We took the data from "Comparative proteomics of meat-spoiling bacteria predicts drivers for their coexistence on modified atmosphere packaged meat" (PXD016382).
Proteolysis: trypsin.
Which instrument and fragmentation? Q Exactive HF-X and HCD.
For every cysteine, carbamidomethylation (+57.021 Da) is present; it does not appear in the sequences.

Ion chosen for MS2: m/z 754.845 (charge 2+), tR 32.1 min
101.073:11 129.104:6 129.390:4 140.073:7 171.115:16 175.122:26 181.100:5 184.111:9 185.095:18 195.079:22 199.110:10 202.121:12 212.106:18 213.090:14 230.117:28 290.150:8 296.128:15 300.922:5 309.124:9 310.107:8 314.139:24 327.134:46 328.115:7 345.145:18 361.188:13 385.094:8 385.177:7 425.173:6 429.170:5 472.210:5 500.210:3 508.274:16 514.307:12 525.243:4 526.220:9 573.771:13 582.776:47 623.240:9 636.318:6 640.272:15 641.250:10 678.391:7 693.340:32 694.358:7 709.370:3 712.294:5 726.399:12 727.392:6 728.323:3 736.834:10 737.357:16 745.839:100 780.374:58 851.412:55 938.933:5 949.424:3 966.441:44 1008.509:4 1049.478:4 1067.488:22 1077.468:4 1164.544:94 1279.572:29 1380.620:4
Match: QTDPTDASGQFADR (prob. 0.99)
Modifications: none
Molecular formula: C61H93N19O26
Theoretical neutral mass: 1507.6539 Da
Share of listed intensity explained: 79%
Measured neutral mass: 1507.675 Da
Order taken from the database: Q10-F11
Peak annotations: 175.122 y1 +R, 290.150 y2 +D, 361.188 y3 +A, 636.318 y5 +QF, 693.340 y6 +G, 780.374 y7 +S, 851.412 y8 +A, 966.441 y9 +D, 1067.488 y10 +T, 1164.544 y11 +P, 582.776 y11(2+), 1279.572 y12 +D, 1380.620 y13 +T, 230.117 b2 +QT, 345.145 b3 +D, 1049.478 y10-H2O, 525.243 y10-H2O(2+), 573.771 y11-H2O(2+), 212.106 b2-H2O, 213.090 b2-NH3, 327.134 b3-H2O, 328.115 b3-NH3, 425.173 b4-NH3, 526.220 b5-NH3, 640.272 b6-H2O, 641.250 b6-NH3, 712.294 b7-NH3, 101.073 a1, 202.121 a2, 745.839 precursor-H2O(2+), 171.115 internal-PT-CO, 181.100 internal-PT-H2O, 199.110 internal-PT, 296.128 internal-TDP-H2O, 314.139 internal-TDP, 385.177 internal-PTDA, 429.170 internal-DPTD, 472.210 internal-PTDAS